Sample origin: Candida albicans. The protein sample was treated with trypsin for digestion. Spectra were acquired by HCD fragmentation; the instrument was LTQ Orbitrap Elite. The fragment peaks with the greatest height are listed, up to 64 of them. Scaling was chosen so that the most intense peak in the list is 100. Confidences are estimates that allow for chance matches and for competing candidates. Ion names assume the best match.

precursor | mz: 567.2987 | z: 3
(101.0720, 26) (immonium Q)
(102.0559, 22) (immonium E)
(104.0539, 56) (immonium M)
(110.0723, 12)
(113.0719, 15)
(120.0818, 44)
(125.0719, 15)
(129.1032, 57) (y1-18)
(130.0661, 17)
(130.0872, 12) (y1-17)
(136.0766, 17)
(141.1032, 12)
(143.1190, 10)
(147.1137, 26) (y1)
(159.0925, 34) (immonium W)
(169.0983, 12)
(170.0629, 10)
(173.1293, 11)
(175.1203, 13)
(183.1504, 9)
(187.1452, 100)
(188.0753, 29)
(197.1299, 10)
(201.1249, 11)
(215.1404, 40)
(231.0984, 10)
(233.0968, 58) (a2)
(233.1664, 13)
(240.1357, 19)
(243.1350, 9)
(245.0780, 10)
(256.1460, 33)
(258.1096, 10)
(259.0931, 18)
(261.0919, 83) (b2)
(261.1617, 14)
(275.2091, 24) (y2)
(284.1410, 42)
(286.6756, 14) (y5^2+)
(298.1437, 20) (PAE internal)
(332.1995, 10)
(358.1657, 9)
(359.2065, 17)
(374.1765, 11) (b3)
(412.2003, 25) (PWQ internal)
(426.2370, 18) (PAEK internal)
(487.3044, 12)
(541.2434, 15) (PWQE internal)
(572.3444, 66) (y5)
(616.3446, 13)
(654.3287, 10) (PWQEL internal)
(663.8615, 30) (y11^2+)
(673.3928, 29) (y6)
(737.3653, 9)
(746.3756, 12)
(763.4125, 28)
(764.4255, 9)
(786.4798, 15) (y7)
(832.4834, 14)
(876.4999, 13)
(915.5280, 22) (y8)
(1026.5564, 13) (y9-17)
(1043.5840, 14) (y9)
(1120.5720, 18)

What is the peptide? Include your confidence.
{"MELPWQELTPAEKK": "99%"}

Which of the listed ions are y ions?
y1, y2, y5, y6, y7, y8, y9 and y11.